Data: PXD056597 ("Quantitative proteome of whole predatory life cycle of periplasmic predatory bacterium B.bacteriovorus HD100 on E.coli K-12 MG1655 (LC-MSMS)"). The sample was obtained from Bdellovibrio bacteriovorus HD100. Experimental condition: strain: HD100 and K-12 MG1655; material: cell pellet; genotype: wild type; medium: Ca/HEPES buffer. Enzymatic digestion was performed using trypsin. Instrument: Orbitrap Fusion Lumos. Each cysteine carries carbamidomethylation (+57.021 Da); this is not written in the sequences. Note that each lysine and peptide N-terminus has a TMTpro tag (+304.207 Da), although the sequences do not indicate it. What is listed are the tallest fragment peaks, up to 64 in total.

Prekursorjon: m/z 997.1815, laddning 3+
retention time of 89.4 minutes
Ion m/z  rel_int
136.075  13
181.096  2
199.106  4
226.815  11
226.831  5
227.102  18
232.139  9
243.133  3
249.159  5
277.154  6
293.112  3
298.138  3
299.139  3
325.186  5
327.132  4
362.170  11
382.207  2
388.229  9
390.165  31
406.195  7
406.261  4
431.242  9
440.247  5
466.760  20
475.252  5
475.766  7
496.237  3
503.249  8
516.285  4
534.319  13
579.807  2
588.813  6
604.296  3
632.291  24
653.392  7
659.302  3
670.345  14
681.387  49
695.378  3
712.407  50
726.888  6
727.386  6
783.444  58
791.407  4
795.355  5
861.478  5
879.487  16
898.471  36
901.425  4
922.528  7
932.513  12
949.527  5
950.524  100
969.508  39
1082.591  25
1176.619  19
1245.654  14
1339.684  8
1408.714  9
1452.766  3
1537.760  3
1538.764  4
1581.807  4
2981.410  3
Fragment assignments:
136.075 → imm. Y
181.096 → internal PT-18
199.106 → internal PT
227.102 → internal PE
232.139 → y2
243.133 → internal LE
249.159 → internal YL-28
277.154 → internal YL
293.112 → internal EY
298.138 → internal APE
299.139 → internal YY-28
325.186 → internal PVQ
327.132 → internal YY
382.207 → internal PVQG
388.229 → y4
390.165 → internal PEY
406.195 → internal EYL
406.261 → b1
496.237 → internal PTAPE
503.249 → internal PEYL
516.285 → y5
534.319 → b2
632.291 → internal PEYLE
653.392 → a3
659.302 → internal PTAPEY
681.387 → b3
695.378 → y7-17
712.407 → y7
783.444 → y8
795.355 → internal PEYLEY
861.478 → b5-18
879.487 → b5
898.471 → y9
922.528 → a6
932.513 → b6-18
950.524 → b6
969.508 → y10
1082.591 → y11
1176.619 → b8
1245.654 → y12
1339.684 → b9
1408.714 → y13
1452.766 → b10
1537.760 → y14
1538.764 → y14 iso1
1581.807 → b11
Suggested sequence: TQFPTAPEYLEYYLADAPVQGVGR (99%)
Mods: only the fixed ones; Formula: C132[13C]7H206N30[15N]2O41; Intensity explained: 84%; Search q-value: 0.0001; Protein match: Putative signal peptide protein containing LysM motif (Bd2473, Q6MKC8); Position in protein: 278-301; Organism: Bdellovibrio bacteriovorus; Observed mass: 2988.523 Da